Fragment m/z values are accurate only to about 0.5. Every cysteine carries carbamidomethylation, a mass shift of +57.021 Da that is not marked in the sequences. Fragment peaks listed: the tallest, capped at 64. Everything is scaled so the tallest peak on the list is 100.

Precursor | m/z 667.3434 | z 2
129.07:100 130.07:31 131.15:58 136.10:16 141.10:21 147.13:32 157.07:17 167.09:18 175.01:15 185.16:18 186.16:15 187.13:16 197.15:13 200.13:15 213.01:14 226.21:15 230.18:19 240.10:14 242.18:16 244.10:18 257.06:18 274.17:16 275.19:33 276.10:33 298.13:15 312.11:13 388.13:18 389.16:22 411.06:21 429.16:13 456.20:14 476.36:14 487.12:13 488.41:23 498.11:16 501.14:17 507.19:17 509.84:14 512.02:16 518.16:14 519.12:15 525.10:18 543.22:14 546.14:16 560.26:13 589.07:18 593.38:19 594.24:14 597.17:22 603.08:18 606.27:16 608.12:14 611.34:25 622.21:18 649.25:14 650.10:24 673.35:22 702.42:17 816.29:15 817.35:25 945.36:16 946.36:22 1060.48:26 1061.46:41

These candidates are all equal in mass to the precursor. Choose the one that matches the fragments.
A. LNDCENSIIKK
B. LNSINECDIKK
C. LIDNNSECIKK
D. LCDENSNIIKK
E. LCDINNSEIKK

D, LCDENSNIIKK. Ion types: b and y; matched: 7 for A, 6 for B, 6 for C, 13 for D and 10 for E.

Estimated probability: 0.99
Labelled peaks:
y1-H2O 129.07
y2 275.19
y1 147.13
y9 1060.48
b3 389.16
b8 946.36
y3 388.13
y6 702.42
b2 274.17
b7-NH3 816.29
b4 518.16